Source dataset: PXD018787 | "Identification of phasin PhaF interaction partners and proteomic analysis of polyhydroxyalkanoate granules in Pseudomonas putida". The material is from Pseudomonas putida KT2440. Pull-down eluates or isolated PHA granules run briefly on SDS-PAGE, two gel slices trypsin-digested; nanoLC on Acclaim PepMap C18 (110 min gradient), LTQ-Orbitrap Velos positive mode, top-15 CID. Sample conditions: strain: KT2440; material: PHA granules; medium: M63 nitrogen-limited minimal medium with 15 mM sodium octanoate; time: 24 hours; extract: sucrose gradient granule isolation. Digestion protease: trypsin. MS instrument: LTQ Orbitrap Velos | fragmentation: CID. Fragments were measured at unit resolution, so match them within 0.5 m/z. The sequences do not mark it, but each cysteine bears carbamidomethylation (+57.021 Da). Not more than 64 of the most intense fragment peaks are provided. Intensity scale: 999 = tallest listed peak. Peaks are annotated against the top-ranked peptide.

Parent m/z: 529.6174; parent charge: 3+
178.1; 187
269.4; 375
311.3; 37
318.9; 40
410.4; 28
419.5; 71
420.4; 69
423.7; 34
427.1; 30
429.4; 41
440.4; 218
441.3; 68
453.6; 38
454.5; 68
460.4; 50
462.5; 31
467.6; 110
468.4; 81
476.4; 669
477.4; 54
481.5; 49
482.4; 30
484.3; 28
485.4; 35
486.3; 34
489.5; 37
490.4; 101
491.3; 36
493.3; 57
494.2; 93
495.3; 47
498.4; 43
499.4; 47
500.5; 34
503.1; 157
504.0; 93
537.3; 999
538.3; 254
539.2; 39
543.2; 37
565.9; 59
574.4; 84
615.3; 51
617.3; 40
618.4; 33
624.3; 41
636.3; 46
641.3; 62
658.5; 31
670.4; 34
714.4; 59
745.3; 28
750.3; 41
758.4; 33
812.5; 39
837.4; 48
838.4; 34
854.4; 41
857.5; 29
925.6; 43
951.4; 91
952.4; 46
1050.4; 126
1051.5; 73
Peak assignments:
* 440.4 = y4
* 537.3 = y5 +P
* 269.4 = y5(2+)
* 636.3 = y6 +V
* 641.3 = b6
* 837.4 = b8 +PV
* 951.4 = b9 +N
* 476.4 = b9(2+)
* 1050.4 = b10 +V
* 574.4 = b11(2+) +P
* 658.5 = b13(2+) +PA
* 467.6 = b9-H2O(2+) or b9-NH3(2+)
* 441.3 = y4 iso1
* 538.3 = y5 iso1
* 952.4 = b9 iso1
* 1051.5 = b10 iso1
Call: GFHEVAPVNVPPAPR (very likely, 90%)
Precursor mass error: -3.9 ppm; Explained intensity: 57%; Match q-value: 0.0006; Species: Pseudomonas putida; Observed mass: 1585.830 Da; Residues the ladder does not order: G1-A6, P7-V8, P12-A13, P14-R15